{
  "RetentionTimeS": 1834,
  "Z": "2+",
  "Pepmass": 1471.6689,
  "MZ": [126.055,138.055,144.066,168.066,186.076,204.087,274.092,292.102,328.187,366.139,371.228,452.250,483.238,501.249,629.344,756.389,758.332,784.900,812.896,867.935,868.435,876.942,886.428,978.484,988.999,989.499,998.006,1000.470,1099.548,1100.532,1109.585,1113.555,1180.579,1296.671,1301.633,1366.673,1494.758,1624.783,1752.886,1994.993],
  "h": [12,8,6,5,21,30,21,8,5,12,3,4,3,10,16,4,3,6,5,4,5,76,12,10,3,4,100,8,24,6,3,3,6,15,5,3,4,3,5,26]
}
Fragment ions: -
Sequence: no confident match

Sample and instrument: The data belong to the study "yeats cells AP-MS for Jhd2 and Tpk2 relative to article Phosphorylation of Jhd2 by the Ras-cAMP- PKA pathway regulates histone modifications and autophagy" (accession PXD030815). Species sampled: Saccharomyces cerevisiae. Cleaved with trypsin. The instrument in this experiment was Q Exactive HF; ions were fragmented by HCD.